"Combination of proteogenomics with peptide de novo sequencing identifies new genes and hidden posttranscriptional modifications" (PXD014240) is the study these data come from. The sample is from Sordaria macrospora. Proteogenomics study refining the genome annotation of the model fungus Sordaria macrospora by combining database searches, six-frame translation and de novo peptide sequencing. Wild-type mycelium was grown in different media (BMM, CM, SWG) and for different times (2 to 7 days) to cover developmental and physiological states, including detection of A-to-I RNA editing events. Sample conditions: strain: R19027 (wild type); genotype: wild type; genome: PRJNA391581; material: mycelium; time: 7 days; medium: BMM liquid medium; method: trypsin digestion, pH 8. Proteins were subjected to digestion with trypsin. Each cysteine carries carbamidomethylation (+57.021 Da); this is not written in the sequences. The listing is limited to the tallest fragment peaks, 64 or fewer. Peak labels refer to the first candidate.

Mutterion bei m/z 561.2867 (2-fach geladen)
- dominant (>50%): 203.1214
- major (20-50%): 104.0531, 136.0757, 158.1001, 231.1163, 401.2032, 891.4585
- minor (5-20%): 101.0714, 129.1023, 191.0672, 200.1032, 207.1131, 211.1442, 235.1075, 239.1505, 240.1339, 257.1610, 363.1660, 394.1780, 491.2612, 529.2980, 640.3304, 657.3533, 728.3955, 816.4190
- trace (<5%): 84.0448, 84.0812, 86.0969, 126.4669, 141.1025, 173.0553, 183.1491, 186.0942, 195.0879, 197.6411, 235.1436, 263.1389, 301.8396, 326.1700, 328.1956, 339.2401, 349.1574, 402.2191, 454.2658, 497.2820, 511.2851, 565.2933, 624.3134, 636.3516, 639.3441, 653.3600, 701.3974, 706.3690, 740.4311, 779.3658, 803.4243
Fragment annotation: 191.0672 (y2), 401.2032 (y4), 529.2980 (y5), 657.3533 (y6), 728.3955 (y7), 891.4585 (y8), 231.1163 (b2), 394.1780 (b3), 173.0553 (y2-H2O), 511.2851 (y5-H2O), 639.3441 (y6-H2O), 640.3304 (y6-NH3), 203.1214 (a2), 183.1491 (internal PL-CO), 200.1032 (internal AQ), 207.1131 (internal YA-CO), 211.1442 (internal PL), 235.1075 (internal YA), 235.1436 (internal VY-CO), 257.1610 (internal QK), 263.1389 (internal VY), 326.1700 (internal PLD), 328.1956 (internal AQK), 339.2401 (internal KPL), 363.1660 (internal YAQ), 454.2658 (internal KPLD), 491.2612 (internal YAQK), 84.0448 (imm. Q-NH3), 84.0812 (imm. K-NH3), 86.0969 (imm. L/I), 101.0714 (imm. Q), 104.0531 (imm. M), 136.0757 (imm. Y)
Best hit: MVYAQKPLDG, probability 0.99
Molecular formula: C50H80N12O15S; Calculated monoisotopic mass: 1120.5587 Da; Precursor mass error: +0.1 ppm; Measured neutral mass: 1120.559 Da; Order not shown by the fragments: M1-V2, P7-L8, D9-G10